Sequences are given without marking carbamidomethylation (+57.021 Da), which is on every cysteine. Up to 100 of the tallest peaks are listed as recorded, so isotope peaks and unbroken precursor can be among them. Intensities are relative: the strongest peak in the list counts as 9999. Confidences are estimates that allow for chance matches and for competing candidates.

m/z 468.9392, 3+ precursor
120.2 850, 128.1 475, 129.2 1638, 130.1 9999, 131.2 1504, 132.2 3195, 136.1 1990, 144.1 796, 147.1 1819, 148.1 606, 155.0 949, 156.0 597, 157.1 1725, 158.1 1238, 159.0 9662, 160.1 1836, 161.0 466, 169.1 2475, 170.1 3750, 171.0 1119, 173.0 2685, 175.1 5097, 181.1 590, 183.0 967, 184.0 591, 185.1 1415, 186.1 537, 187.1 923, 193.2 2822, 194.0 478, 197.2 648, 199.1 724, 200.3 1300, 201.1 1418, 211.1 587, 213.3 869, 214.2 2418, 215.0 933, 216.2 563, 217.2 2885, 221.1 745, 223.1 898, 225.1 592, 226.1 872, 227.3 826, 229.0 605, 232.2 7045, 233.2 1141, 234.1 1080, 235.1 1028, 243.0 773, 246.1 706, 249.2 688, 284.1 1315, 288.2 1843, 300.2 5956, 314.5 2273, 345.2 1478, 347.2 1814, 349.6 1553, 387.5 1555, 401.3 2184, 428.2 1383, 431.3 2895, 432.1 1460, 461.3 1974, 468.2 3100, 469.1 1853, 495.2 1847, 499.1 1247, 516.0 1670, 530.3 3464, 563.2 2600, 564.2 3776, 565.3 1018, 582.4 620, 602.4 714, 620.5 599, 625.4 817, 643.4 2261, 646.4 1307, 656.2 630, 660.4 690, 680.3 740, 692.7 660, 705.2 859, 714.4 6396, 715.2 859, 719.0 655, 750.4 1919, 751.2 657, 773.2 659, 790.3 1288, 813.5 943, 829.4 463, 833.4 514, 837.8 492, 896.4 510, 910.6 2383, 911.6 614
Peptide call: M[Oxidation]PLHPVAIELLR
Confidence in the match: 99%
Competing matches: -
Chemical formula: C64H109N17O16S; Matched intensity: 21%; Backbone bonds with an ion: 8 of 11; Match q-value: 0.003; Protein match: L-threonylcarbamoyladenylate synthase (MSMEI_4820, I7FIS1); Location: 123-134; Taxon: Mycolicibacterium smegmatis; Observed mass: 1403.796 Da
Annotated peaks: 157.1: y1-H2O; 175.1: y1; 201.1: y3(2+); 217.2: a2; 288.2: y2; 401.3: y3; 495.2: b4; 530.3: y4; 625.4: y5-H2O; 643.4: y5; 714.4: y6; 715.2: y6 iso1; 813.5: y7; 910.6: y8; 911.6: y8 iso1

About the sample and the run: The sample derives from Mycolicibacterium smegmatis. The sample: material: whole cells; medium: Middlebrook 7H9; time: mid-exponential phase (OD600 0.8); genotype: nagA deletion mutant. Protein digestion was performed with trypsin. Note that the instrument was Orbitrap Fusion. Low-resolution MS/MS; allow 0.5 m/z on fragment masses.